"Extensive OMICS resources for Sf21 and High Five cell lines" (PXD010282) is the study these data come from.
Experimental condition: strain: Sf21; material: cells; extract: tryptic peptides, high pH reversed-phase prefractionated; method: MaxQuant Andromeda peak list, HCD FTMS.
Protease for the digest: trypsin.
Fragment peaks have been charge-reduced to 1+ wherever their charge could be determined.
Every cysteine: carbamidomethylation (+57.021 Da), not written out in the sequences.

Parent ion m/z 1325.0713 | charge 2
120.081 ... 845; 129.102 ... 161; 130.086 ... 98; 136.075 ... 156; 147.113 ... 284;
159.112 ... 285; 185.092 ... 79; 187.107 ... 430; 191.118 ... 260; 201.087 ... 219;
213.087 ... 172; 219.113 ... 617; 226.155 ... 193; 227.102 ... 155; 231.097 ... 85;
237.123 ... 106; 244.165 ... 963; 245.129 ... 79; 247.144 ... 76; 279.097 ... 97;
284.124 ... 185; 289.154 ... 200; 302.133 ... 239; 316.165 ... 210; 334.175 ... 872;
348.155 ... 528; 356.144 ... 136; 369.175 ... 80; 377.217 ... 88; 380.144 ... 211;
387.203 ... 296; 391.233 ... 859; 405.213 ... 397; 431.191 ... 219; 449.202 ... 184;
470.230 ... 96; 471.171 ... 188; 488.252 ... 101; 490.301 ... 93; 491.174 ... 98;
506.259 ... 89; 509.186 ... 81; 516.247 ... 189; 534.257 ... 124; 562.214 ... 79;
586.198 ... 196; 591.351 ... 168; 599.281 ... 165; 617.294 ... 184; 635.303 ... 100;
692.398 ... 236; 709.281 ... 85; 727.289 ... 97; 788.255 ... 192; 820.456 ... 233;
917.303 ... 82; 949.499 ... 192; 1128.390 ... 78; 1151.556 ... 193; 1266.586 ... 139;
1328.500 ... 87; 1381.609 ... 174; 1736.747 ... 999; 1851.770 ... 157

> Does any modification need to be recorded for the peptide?
No reportable modification.

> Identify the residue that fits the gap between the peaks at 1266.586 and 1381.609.
Subtraction gives 115.023, which matches the residue mass of aspartate (D) (115.027).

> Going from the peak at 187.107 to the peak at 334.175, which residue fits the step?
Peak-to-peak difference 147.068; matches phenylalanine (F), residue mass 147.068.

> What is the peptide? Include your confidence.
SVFAETYDPEEDDSDEGATTVFPK
Estimated probability: 99%

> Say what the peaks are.
147.113 y1; 244.165 y2; 391.233 y3; 490.301 y4; 591.351 y5; 692.398 y6; 820.456 y8; 949.499 y9; 1151.556 y11; 1266.586 y12; 1381.609 y13; 1736.747 y16; 1851.770 y17; 187.107 b2; 334.175 b3; 405.213 b4; 534.257 b5; 635.303 b6; 129.102 y1-H2O; 130.086 y1-NH3; 226.155 y2-H2O; 316.165 b3-H2O; 387.203 b4-H2O; 516.247 b5-H2O; 617.294 b6-H2O; 159.112 a2; 377.217 a4; 506.259 a5; 185.092 internal DP-CO; 191.118 internal FA-CO; 201.087 internal AE; 213.087 internal DP; 219.113 internal FA; 227.102 internal PE; 231.097 internal ET; 245.129 internal FP; 247.144 internal VF; 279.097 internal YD; 284.124 internal AET-H2O; 302.133 internal AET; 348.155 internal FAE; 356.144 internal PEE; 380.144 internal TYD; 449.202 internal FAET; 471.171 internal DPEE; 509.186 internal ETYD; 586.198 internal PEEDD; 120.081 immonium F; 136.075 immonium Y